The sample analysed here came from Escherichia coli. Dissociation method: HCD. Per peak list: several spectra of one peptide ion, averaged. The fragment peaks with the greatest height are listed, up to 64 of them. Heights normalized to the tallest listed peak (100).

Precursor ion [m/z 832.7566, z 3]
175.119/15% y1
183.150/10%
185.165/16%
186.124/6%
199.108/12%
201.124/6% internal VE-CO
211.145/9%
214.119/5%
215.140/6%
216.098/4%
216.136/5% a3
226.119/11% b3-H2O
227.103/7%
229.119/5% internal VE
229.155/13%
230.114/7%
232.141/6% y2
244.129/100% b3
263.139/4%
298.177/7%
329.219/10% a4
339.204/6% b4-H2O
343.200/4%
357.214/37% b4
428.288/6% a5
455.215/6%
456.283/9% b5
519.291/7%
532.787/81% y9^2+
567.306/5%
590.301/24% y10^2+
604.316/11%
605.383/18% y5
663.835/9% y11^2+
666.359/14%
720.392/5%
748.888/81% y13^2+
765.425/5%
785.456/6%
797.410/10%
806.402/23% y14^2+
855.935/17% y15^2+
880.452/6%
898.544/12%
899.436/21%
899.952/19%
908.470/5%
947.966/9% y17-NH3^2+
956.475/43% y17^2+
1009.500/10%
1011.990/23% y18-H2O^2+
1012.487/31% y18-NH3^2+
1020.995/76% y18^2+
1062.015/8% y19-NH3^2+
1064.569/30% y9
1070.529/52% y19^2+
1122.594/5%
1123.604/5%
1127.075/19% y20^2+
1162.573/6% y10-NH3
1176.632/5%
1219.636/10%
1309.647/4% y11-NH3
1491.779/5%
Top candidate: SGVLVENSVDGLFN[Deamidated]GMRDFILGR (0.99)
Mods: deamidation on N14
Calculated mass: 2495.2479 Da
Residues whose order the peaks leave open: S1-V3, N7-S8, G11-L12, G15-D18, F19-L21